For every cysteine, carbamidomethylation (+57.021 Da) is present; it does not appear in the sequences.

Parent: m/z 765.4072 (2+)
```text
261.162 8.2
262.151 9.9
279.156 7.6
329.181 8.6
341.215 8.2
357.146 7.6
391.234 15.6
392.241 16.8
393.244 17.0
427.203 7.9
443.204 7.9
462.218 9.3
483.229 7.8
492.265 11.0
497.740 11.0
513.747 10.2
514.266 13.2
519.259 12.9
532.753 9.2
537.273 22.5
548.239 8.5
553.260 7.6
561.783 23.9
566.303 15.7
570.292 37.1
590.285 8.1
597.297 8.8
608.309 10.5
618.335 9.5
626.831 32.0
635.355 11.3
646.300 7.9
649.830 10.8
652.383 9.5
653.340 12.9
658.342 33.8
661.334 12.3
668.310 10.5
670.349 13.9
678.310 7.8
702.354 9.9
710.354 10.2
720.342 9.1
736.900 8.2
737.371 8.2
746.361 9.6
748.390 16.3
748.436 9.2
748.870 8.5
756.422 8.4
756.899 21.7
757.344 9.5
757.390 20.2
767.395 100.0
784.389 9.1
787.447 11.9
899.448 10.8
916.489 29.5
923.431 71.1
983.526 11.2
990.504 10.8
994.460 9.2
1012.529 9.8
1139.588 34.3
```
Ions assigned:
y3 +IMK	391.234
y9²⁺	566.303
y12²⁺ +ILD	736.900
b6	670.349
b7 +N	784.389
b10 +NLQ	1139.588
b10²⁺	570.292
b11²⁺ +I	626.831
b10-NH3²⁺	561.783
precursor-NH3²⁺	756.899
Hits:
1. GILDRDNNLQIMK	high
Elemental formula: C64H112N20O21S
Mass error: -2.2 ppm
Bond coverage: 6 of 12
Neutral mass: 1528.800 Da

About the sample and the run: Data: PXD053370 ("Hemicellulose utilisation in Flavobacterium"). The specimen is from Flavobacterium sp. F52. Recorded for this sample: strain: DSM2064 (UW101); material: whole cells; medium: minimal A medium with xyloglucan. Protein cleavage by trypsin. Data were collected on Orbitrap Fusion.